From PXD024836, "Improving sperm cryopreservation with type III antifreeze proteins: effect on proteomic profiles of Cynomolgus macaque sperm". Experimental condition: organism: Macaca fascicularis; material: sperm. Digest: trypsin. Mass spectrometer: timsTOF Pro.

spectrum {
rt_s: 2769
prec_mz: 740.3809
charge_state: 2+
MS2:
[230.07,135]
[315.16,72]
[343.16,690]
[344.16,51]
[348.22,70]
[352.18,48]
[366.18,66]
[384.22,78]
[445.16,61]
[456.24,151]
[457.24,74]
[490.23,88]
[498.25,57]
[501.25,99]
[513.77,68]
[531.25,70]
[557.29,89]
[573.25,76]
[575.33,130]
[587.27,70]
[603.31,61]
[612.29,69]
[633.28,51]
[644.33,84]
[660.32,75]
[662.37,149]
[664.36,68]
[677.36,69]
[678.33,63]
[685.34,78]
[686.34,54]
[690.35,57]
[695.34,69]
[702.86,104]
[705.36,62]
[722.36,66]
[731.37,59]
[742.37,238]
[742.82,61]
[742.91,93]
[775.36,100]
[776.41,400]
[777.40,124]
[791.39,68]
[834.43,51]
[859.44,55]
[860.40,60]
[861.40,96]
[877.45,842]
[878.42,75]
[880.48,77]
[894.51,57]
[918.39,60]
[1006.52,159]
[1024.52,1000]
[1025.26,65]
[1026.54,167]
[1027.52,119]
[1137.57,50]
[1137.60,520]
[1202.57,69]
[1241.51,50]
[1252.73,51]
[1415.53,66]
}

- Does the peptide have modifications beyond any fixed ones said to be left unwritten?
  No, none to report.

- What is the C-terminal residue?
  K, that is, lysine.

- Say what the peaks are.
  b2 at 230.07 | a3 at 315.16 | b3 at 343.16 | b4 at 456.24 | y5 at 575.33 | b5 at 603.31 | y6 at 662.37 | b6-H2O at 686.34 | parent-H2O(2+) at 731.37 | y7 at 776.41 | y8-H2O at 859.44 | y8 at 877.45 | y9-H2O at 1006.52 | y9 at 1024.52 | y10 at 1137.60 | b11-H2O at 1202.57

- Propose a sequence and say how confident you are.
  NDIIFTNSVESLK
Estimated confidence: confident, 99%

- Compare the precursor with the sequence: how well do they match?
  The error is -9.7 ppm, given a calculated m/z of 740.3881.